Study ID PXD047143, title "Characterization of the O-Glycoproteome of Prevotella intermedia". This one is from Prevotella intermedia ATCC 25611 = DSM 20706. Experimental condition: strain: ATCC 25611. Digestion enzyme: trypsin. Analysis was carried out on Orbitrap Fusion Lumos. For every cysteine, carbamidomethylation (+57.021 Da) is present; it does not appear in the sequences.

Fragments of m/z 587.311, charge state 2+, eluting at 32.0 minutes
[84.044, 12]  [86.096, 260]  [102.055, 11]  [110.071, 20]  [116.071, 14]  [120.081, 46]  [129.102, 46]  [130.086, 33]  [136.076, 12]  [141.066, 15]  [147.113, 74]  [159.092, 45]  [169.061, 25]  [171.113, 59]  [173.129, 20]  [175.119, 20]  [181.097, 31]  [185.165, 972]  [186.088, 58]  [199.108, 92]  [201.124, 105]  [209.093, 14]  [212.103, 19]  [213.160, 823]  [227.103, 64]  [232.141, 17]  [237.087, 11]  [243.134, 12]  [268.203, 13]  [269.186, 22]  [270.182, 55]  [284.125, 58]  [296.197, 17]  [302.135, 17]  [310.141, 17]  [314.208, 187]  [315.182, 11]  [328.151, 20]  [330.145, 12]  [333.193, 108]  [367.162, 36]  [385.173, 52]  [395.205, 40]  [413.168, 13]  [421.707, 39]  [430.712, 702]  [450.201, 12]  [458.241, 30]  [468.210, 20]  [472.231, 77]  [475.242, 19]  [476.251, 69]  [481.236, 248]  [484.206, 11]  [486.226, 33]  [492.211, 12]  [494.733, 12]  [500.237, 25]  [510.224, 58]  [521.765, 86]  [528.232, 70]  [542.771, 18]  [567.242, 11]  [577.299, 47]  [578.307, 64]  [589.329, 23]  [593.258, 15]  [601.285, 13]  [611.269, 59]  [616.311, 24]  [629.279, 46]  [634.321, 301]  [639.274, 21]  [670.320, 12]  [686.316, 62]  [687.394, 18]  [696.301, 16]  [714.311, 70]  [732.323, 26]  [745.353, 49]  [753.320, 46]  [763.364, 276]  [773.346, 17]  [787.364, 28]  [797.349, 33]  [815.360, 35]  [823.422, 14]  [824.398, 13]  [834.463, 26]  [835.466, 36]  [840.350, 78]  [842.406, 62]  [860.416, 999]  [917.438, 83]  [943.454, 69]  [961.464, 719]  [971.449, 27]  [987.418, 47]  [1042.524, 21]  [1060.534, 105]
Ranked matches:
#1 IVTPEGTE(+14.02)WK [probable, 90%]
Molecular formula: C54H84N12O17
Calculated monoisotopic mass: 1172.6077 Da
Share of listed intensity explained: 83%
Backbone bonds with an ion: 9 of 9
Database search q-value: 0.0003
Species: Prevotella intermedia
Precursor neutral mass: 1172.607 Da
Peak annotations:
| m/z | ion |
|---|---|
| 860.416 | y_7 |
| 185.165 | a_2 |
| 213.160 | b_2 |
| 961.464 | y_8 |
| 430.712 | y_7^2 |
| 634.321 | y_5 |
| 763.364 | y_6 |
| 86.096 | imm. L/I |
| 481.236 | y_8^2 |
| 314.208 | b_3 |
| 333.193 | y_2 |
| 201.124 | internal-VT |
| 1060.534 | y_9 |
| 199.108 | internal-TP |
| 521.765 | y_9-H2O^2 |
| 472.231 | y_8-H2O^2 |
| 147.113 | y_1 |
| 714.311 | internal-PEGTE(+14.02)W |
| 528.232 | internal-PEGTE(+14.02) |
| 476.251 | y_3 |
| 943.454 | y_8-H2O |
| 578.307 | p-H2O^2 |
| 227.103 | internal-PE |
| 842.406 | y_7-H2O |
| 171.113 | internal-TP-CO |
| 284.125 | internal-PEG |
| 385.173 | internal-TPEG |
| 745.353 | y_6-H2O |
| 577.299 | y_4 |
| 129.102 | y_1-H2O |
| 159.092 | imm. W |
| 421.707 | y_7-H2O^2 |
| 130.086 | y_1-NH3 |
| 181.097 | internal-TP-H2O |
| 458.241 | y_3-H2O |
| 616.311 | y_5-H2O |
| 1042.524 | y_9-H2O |
| 328.151 | internal-TPE |
| 173.129 | internal-VT-CO |
| 296.197 | b_3-H2O |
| 302.135 | internal-GTE(+14.02) |
| 310.141 | internal-TPE-H2O |
| 823.422 | b_8-H2O |
| 209.093 | internal-PE-H2O |
| 84.044 | imm. E-H2O |
| 330.145 | internal-E(+14.02)W |
| 315.182 | y_2-H2O |
| 102.055 | imm. E |